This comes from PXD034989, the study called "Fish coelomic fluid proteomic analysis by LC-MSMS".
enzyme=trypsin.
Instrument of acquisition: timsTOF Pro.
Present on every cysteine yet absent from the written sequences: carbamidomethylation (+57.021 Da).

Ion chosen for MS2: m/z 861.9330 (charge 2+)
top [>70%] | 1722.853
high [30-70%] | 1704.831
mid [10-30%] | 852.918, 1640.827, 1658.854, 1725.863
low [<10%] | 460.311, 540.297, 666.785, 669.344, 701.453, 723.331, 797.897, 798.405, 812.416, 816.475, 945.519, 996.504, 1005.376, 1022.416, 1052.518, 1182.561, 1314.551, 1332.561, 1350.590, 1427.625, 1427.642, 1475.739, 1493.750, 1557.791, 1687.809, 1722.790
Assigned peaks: y4 (460.31); b12-H2O++ (666.79); y6 (701.45); b13-H2O++ (723.33); y14++ (797.90); y14++ iso1 (798.41); y7 (816.48); prec-H2O++ (852.92); y8 (945.52); b9-NH3 (1005.38); b9 (1022.42); b12-H2O (1332.56); b12 (1350.59); y13-H2O (1475.74); y13 (1493.75); prec (1722.85)
ID: QTSSDKMEDLQSLLK
Confidence in the match: 60%
Alternatives: QTSADKM[+15.9949]EDLQSLLK - 30%
Measured neutral mass: 1721.851 Da